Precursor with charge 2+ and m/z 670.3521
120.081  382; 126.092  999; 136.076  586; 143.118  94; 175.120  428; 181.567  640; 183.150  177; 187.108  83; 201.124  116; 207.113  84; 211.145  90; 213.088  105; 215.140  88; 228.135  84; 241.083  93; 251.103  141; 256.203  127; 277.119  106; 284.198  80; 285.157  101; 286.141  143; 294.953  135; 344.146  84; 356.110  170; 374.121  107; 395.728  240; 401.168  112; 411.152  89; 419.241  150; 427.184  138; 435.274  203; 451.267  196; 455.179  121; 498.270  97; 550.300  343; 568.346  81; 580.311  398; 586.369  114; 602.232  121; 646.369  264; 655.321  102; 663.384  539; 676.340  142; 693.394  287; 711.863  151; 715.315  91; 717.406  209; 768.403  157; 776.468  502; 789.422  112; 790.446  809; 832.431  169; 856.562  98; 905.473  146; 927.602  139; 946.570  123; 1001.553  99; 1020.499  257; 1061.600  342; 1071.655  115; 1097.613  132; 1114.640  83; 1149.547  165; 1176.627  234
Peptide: YDDK(+42.01)LLDFIR [99%]
Calculated mass: 1338.6820 Da
Precursor mass error: +5.7 ppm
Bonds covered: 8 of 9
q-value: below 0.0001
Protein's organism: Saccharomyces cerevisiae
Measured neutral mass: 1338.690 Da
Residues whose order the peaks leave open: F8-I9
Fragment assignments:
120.081  382 (immonium F); 126.092  999 (immonium K(ac)-NH3); 136.076  586 (immonium Y); 143.118  94 (immonium K(ac)); 175.120  428 (y1); 181.567  640 (unknown); 183.150  177 (unknown); 187.108  83 (unknown); 201.124  116 (unknown); 207.113  84 (unknown); 211.145  90 (unknown); 213.088  105 (unknown); 215.140  88 (unknown); 228.135  84 (unknown); 241.083  93 (unknown); 251.103  141 (a2); 256.203  127 (unknown); 277.119  106 (unknown); 284.198  80 (unknown); 285.157  101 (unknown); 286.141  143 (unknown); 294.953  135 (unknown); 344.146  84 (unknown); 356.110  170 (unknown); 374.121  107 (unknown); 395.728  240 (unknown); 401.168  112 (int DDK(+42.01)); 411.152  89 (unknown); 419.241  150 (unknown); 427.184  138 (unknown); 435.274  203 (y3); 451.267  196 (unknown); 455.179  121 (unknown); 498.270  97 (unknown); 550.300  343 (y4); 568.346  81 (unknown); 580.311  398 (y9-NH3²⁺); 586.369  114 (unknown); 602.232  121 (unknown); 646.369  264 (unknown); 655.321  102 (unknown); 663.384  539 (y5); 676.340  142 (unknown); 693.394  287 (unknown); 711.863  151 (unknown); 715.315  91 (unknown); 717.406  209 (unknown); 768.403  157 (unknown); 776.468  502 (y6); 789.422  112 (unknown); 790.446  809 (unknown); 832.431  169 (unknown); 856.562  98 (unknown); 905.473  146 (unknown); 927.602  139 (unknown); 946.570  123 (y7); 1001.553  99 (unknown); 1020.499  257 (unknown); 1061.600  342 (y8); 1071.655  115 (unknown); 1097.613  132 (unknown); 1114.640  83 (unknown); 1149.547  165 (unknown); 1176.627  234 (y9)
Apparently also in the isolation window: EEDVELFEDDPIEYIR (3+), giving b3 374.121, y3 451.267, b5 602.232, y5 693.394, b6 715.315, y6 790.446, y7 905.473, y8 1020.499, y9 1149.547

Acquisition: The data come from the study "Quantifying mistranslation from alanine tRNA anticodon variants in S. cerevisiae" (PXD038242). The biological material was derived from Saccharomyces cerevisiae. The sample: material: cells; medium: medium lacking leucine and uracil. Proteolysis was carried out with trypsin. The fragmentation method was HCD, and the measurements were made on Orbitrap Eclipse.